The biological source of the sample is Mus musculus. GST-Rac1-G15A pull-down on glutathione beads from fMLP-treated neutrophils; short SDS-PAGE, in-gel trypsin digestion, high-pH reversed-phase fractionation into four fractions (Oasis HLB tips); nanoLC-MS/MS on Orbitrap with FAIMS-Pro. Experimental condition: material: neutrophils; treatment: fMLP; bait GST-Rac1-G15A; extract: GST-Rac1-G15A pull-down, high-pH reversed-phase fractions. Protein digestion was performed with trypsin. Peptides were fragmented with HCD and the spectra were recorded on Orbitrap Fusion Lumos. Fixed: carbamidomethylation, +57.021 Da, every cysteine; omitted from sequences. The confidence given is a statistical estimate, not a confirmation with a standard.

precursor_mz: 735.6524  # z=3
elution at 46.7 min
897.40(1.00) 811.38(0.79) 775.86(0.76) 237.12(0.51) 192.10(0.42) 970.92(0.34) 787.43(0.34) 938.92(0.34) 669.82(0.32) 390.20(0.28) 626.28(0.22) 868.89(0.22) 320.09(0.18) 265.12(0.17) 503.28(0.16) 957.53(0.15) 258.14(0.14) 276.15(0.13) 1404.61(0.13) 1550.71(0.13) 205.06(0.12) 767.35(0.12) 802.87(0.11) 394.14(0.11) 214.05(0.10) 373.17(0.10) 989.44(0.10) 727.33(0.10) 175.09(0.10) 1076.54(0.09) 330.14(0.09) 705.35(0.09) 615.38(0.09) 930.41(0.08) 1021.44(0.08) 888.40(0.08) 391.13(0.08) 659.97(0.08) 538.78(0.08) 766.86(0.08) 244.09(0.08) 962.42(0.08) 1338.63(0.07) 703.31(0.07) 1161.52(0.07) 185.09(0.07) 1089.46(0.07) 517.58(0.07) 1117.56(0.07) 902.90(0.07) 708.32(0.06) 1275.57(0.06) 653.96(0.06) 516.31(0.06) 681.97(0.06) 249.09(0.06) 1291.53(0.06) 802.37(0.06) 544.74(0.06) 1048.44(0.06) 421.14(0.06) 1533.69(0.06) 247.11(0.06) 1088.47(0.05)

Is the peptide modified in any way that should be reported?
Yes. What should be reported: oxidation on M3 and oxidation on W14.

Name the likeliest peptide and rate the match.
YTM[+15.9949]GDAPDFDRSQW[+15.9949]LNEK, 90%

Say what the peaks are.
205.06 int M[+15.9949]G; 237.12 a2; 244.09 int NE; 247.11 b2-H2O; 249.09 int TM[+15.9949]; 258.14 y2-H2O; 265.12 b2; 276.15 y2; 320.09 int M[+15.9949]GD; 373.17 y3-NH3; 390.20 y3; 391.13 int M[+15.9949]GDA; 394.14 b3-H2O; 421.14 int TM[+15.9949]GD; 503.28 y4; 538.78 y8²⁺; 669.82 y10²⁺; 705.35 y5; 727.33 y11²⁺; 766.86 y12-H2O²⁺; 767.35 y12-NH3²⁺; 775.86 y12²⁺; 802.37 y13-H2O²⁺; 802.87 y13-NH3²⁺; 811.38 y13²⁺; 868.89 y14²⁺; 888.40 y15-H2O²⁺; 897.40 y15²⁺; 938.92 y16-CH4SO²⁺; 962.42 y16-NH3²⁺; 970.92 y16²⁺; 989.44 y17-CH4SO²⁺; 1021.44 y17²⁺; 1076.54 y8; 1338.63 y10; 1533.69 y12-NH3; 1550.71 y12

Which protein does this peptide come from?
Glutathione S-transferase Mu 1 (Gstm1, P10649), residues 33 to 50 (other genes whose proteins hold it: 1).

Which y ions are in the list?
y2, y3, y4, y5, y8, y10, y11, y12, y13, y14, y15, y16 and y17.

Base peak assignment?
Peak m/z 897.40 -> y15²⁺: the last 15 residues (GDAPDFDRSQWLNEK), charge 2+.

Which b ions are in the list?
b2.